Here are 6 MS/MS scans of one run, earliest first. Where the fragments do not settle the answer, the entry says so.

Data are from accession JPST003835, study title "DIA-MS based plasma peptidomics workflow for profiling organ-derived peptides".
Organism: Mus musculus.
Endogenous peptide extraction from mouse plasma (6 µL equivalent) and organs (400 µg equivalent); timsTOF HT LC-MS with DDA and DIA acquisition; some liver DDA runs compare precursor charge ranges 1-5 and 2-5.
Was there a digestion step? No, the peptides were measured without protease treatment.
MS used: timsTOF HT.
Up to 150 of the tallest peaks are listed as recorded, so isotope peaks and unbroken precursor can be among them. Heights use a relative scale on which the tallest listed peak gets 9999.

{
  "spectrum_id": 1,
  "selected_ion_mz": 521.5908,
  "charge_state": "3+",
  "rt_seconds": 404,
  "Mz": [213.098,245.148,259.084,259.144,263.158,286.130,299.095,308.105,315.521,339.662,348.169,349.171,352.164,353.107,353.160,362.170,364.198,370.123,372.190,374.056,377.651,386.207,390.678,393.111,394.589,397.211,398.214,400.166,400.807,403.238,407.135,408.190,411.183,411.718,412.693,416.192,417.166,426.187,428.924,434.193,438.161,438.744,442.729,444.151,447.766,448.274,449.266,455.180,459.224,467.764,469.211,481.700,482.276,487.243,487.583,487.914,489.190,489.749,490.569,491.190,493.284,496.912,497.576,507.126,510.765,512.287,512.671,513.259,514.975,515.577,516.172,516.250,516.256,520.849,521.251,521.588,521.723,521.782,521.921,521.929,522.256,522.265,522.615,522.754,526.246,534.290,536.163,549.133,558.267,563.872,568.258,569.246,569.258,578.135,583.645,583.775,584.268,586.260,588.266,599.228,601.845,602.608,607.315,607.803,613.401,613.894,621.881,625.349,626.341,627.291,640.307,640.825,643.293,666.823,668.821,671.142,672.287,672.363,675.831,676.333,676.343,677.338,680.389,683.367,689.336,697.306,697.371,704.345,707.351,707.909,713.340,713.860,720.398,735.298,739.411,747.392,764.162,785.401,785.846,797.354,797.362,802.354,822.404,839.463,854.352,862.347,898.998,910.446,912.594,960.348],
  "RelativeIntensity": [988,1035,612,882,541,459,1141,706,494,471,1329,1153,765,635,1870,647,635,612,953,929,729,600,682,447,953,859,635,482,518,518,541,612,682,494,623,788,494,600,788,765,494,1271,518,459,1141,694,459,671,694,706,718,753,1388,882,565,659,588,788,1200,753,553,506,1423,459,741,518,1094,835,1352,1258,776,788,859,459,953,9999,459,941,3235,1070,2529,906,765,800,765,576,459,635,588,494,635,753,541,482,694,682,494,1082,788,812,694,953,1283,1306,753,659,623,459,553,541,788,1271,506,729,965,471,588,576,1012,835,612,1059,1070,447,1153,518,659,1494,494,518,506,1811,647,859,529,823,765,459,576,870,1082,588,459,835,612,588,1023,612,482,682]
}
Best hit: HFDVSHGSAQVKGHG
How sure: uncertain, 55%
Fragment assignments: 213.098 y2, 353.160 b6-H2O 2+, 362.170 b6 2+, 390.678 b7 2+, 400.166 b3, 411.718 y9-H2O 2+, 434.193 b8 2+, 515.577 precursor-H2O 3+, 521.588 precursor 3+, 521.921 precursor 3+ iso1, 522.256 precursor 3+ iso2, 558.267 a5, 568.258 b5-H2O, 586.260 b5, 625.349 y6, 666.823 b13-H2O 2+, 675.831 b13 2+, 676.333 b13 2+ iso1, 704.345 y14-H2O 2+, 713.340 y14 2+

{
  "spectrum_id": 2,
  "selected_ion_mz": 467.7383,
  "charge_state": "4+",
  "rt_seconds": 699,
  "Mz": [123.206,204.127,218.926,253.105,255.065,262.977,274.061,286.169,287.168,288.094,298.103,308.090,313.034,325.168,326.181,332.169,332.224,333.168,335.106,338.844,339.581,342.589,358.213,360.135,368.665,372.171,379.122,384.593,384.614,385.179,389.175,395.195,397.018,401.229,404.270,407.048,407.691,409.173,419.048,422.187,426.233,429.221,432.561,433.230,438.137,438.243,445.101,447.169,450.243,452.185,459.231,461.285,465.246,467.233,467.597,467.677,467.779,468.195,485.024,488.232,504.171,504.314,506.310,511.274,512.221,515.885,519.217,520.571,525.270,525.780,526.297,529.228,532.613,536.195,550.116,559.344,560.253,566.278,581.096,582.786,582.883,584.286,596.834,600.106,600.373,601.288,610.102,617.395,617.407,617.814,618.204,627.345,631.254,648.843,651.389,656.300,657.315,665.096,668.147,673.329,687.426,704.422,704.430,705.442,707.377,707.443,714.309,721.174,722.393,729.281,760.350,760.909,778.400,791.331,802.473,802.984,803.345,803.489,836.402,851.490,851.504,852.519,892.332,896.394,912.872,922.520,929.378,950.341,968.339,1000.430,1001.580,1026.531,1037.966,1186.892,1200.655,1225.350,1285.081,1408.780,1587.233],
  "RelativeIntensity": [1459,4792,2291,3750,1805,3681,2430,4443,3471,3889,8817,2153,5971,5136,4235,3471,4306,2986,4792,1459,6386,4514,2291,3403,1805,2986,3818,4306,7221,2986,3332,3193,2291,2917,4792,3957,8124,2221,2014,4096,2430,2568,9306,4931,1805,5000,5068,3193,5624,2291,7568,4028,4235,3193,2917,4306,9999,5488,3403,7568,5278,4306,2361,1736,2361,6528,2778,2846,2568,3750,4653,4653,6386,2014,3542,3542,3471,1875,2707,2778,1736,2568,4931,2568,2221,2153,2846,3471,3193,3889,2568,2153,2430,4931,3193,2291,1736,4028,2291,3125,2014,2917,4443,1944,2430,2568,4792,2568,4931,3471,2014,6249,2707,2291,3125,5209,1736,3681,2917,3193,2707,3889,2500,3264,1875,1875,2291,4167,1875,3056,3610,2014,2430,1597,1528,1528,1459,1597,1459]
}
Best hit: SEETKQNEAFSLTAKGK
How sure: probable, 90%
Calculated mass: 1866.9323 Da
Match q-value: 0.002
Order not shown by the fragments: S1-T4, K5-N7, T13-A14, K15-K17
Fragment assignments: 332.224 y3, 447.169 b4, 504.314 y5, 526.297 y10 2+, 600.373 y6-NH3, 617.395 y6, 704.430 y7, 760.350 b14-NH3 2+, 851.504 y8, 922.520 y9, 929.378 b8-NH3, 1000.430 b9-NH3

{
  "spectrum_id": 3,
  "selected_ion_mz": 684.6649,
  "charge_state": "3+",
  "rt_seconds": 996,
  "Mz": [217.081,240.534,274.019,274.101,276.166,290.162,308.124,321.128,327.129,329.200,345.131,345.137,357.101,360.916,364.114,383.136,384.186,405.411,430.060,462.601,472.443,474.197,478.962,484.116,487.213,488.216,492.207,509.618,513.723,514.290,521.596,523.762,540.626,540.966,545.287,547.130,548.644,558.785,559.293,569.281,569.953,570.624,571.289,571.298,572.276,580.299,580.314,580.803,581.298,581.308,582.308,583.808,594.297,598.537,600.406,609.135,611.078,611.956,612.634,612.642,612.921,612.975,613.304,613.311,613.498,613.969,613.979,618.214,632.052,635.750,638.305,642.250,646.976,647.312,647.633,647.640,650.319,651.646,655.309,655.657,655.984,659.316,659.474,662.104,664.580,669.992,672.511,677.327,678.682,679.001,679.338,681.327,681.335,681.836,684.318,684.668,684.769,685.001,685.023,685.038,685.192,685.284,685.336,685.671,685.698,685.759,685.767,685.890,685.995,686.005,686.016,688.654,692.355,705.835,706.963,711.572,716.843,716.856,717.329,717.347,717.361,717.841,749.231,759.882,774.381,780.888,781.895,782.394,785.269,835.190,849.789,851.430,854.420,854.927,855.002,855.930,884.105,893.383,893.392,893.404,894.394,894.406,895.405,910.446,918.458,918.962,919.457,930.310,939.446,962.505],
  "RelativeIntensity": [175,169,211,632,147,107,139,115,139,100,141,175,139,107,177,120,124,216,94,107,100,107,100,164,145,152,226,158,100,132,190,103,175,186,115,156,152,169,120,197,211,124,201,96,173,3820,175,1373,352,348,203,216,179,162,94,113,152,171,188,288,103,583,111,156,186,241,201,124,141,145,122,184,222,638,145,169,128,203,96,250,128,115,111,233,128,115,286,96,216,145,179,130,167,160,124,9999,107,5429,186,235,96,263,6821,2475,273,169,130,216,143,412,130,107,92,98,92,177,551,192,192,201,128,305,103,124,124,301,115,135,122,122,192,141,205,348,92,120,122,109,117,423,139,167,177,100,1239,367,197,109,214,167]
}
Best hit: SEGAFKASDQREMTPERL
How sure: probable, 90%
Calculated mass: 2050.9742 Da
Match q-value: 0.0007
Order not shown by the fragments: S1-E2, S8-D9, Q10-T14, P15-L18
Fragment assignments: 217.081 b2, 274.101 b3, 327.129 b4-H2O, 345.137 b4, 474.197 b5-H2O, 492.207 b5, 514.290 y4, 571.289 y9-H2O 2+, 580.299 y9 2+, 580.803 y9 2+ iso1, 581.308 y9 2+ iso2, 612.634 y16 3+, 679.001 precursor-NH3 3+, 679.338 precursor-NH3 3+ iso1, 681.327 y11 2+, 716.843 y12 2+, 717.347 y12 2+ iso1, 780.888 y13 2+, 854.420 y14 2+, 854.927 y14 2+ iso1, 893.404 b9, 894.406 b9 iso1, 895.405 b9 iso2, 918.458 y16 2+, 918.962 y16 2+ iso1, 919.457 y16 2+ iso2

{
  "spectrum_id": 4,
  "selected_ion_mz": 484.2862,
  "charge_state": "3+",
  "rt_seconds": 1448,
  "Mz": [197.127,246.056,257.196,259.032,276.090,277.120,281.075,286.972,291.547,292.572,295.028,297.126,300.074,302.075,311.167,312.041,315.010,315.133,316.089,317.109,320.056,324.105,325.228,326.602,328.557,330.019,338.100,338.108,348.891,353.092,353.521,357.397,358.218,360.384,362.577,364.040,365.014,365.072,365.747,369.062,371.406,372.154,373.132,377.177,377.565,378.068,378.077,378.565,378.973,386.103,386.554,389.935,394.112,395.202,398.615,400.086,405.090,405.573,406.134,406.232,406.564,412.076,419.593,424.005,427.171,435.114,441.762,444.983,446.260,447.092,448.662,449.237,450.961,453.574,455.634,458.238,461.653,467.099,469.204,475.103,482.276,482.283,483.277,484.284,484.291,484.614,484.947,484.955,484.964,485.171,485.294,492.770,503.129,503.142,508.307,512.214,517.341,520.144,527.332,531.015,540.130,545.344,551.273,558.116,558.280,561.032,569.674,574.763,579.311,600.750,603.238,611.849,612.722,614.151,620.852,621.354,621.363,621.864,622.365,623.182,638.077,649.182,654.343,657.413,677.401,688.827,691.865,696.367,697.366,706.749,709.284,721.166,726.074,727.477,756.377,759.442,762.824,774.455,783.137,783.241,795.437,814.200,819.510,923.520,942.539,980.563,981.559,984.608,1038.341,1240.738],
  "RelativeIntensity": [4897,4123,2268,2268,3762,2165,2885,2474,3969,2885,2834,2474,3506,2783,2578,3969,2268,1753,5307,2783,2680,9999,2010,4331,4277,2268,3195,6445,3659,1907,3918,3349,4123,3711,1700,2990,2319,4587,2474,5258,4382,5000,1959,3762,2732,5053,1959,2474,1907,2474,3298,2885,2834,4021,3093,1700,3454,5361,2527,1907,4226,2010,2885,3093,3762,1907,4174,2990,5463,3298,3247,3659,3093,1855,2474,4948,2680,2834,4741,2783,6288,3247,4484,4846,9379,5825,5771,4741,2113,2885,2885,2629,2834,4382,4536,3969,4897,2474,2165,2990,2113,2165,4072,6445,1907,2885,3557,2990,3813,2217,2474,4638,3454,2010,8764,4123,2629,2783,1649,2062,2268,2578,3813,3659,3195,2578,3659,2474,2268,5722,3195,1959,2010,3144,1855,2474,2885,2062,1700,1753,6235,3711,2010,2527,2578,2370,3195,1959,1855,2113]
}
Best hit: PIFLGKVVDPTHK
How sure: probable, 90%
Calculated mass: 1449.8344 Da
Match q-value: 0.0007
Order not shown by the fragments: V8-D9, P10-K13
Fragment assignments: 358.218 b3, 482.276 y4, 484.284 precursor 3+, 484.614 precursor 3+ iso1, 484.947 precursor 3+ iso2, 611.849 y11-H2O 2+, 620.852 y11 2+, 621.354 y11 2+ iso1, 677.401 y12 2+, 696.367 y6, 697.366 y6 iso1, 795.437 y7, 923.520 y8, 980.563 y9

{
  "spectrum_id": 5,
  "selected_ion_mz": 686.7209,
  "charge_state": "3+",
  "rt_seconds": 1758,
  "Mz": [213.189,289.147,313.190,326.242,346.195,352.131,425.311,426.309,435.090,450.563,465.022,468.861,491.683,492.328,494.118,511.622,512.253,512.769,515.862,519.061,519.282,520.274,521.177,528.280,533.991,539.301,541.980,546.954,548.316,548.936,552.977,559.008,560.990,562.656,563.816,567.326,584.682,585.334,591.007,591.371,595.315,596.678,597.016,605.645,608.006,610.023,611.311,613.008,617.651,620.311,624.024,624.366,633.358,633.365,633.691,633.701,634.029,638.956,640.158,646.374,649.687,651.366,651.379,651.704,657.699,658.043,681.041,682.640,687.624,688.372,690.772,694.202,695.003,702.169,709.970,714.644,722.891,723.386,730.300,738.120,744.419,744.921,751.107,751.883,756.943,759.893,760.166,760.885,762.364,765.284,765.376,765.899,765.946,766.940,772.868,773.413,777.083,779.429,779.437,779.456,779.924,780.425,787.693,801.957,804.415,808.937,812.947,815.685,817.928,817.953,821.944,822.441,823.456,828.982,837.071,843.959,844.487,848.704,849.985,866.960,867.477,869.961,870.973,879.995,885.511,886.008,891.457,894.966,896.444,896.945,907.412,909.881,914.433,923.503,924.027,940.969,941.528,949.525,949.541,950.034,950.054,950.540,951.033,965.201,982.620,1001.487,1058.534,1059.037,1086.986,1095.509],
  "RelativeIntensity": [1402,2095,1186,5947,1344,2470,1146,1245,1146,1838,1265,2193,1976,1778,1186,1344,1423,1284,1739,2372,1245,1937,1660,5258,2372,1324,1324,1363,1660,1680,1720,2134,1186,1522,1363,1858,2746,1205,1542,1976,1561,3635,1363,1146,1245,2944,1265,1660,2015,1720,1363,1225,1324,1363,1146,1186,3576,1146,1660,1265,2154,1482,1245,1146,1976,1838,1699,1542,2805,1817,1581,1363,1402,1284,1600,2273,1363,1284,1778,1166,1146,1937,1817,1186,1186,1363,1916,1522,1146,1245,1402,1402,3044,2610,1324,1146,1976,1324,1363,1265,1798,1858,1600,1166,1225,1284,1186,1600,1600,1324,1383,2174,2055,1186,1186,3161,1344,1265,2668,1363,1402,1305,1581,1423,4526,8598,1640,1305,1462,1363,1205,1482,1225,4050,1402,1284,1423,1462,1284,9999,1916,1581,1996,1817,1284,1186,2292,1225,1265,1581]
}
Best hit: IVIVLGHHLGKDFTPAAQAA
How sure: probable, 90%
Calculated mass: 2057.1422 Da
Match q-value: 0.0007
Order not shown by the fragments: I1-V2, G6-H8, G10-T14, P15-A16
Fragment assignments: 289.147 y3, 326.242 b3, 425.311 b4, 528.280 y6, 595.315 y12 2+, 611.311 y7-H2O, 633.365 b12-NH3 2+, 681.041 precursor-NH3 3+, 751.883 y15-H2O 2+, 756.943 b14-H2O 2+, 760.885 y15 2+, 765.946 b14 2+, 849.985 b16 2+, 866.960 y17 2+, 885.511 b17 2+, 886.008 b17 2+ iso1, 923.503 y18 2+, 949.525 b18 2+, 982.620 b9, 1001.487 y10-H2O, 1058.534 y11-H2O

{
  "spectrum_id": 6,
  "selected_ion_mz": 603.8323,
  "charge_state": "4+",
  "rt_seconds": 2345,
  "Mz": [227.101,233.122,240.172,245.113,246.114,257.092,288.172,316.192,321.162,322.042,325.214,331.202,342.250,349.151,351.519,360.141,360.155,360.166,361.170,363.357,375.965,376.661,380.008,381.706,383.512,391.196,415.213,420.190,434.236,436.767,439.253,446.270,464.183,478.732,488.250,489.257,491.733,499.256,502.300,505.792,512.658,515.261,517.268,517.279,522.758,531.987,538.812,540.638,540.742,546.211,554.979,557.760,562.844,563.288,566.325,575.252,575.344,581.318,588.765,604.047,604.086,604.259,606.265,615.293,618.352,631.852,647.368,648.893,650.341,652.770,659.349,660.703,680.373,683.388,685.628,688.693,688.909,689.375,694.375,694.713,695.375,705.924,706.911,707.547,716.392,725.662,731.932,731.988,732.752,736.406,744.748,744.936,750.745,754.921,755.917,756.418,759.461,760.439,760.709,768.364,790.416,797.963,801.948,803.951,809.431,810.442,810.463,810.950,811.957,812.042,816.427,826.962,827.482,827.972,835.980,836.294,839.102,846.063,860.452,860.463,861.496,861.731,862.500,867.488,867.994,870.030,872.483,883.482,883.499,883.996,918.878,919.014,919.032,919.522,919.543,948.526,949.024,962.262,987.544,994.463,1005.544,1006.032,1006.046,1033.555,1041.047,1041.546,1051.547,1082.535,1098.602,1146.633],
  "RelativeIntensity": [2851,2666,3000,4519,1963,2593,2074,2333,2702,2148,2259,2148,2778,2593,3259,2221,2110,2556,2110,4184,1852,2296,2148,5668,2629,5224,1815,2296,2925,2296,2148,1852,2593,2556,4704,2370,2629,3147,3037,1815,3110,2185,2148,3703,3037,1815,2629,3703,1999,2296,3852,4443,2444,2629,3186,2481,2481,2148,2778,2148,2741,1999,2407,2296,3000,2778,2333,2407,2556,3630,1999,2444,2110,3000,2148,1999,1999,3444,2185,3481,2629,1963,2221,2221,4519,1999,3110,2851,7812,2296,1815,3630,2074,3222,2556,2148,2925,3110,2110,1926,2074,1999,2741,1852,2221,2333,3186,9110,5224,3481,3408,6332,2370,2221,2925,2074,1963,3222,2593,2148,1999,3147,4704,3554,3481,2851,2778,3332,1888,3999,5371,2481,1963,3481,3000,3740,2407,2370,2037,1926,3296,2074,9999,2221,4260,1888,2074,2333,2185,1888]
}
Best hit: FALANYILFKGKWKKPFDPE
How sure: probable, 90%
Calculated mass: 2411.3042 Da
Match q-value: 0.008
Order not shown by the fragments: F1-L3, Y6-I7, L8-F9, K10-W13, K14-F17, P19-E20
Fragment assignments: 227.101 y2-H2O, 245.113 y2, 360.141 y3, 499.256 b5-H2O, 515.261 y8-NH3 2+, 517.279 b5, 540.638 y13 3+, 680.373 y11 2+, 694.375 y17 3+, 694.713 y17 3+ iso1, 801.948 y13-NH3 2+, 810.442 y13 2+, 860.452 y7, 948.526 y15 2+, 949.024 y15 2+ iso1, 1005.544 y16 2+, 1041.047 y17 2+, 1041.546 y17 2+ iso1